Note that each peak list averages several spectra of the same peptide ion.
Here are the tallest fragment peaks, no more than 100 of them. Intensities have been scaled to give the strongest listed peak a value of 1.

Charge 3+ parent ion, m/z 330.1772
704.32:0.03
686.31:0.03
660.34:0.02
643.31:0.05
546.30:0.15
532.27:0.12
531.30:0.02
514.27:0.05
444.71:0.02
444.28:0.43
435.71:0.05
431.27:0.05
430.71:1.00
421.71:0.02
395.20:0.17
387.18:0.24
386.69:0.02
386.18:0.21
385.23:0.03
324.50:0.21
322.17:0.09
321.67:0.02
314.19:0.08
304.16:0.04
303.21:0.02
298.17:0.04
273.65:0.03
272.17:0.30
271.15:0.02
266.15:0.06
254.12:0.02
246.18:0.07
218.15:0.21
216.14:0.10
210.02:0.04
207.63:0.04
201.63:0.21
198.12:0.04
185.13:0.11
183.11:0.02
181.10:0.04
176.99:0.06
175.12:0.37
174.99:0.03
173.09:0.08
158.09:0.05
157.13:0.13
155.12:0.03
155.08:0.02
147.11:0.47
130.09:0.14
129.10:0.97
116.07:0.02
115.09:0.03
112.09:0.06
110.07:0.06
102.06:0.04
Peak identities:
  175.12 y1
  201.63 y3++
  531.30 y4
  266.15 y4++
  660.34 y5
  395.20 y6++
  430.71 y7++
  158.09 y1-NH3
  314.19 y2-NH3
  385.23 y3-NH3
  514.27 y4-NH3
  643.31 y5-NH3
  421.71 y7-H2O++
  183.11 b2-NH3
  324.50 p-NH3+++
  102.06 imm E
  112.09 imm R-NH3
Call: KAEEEARR (confidence 0.99)
PTMs: none; Chemical formula: C39H69N15O15; Calculated monoisotopic mass: 987.5098 Da; Bond coverage: 6 of 7; Protein: Translation initiation factor IF-2 (infB, P0A705); Location: 186-193; Species: Escherichia coli

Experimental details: The sample derives from Escherichia coli. Fragmentation technique: HCD.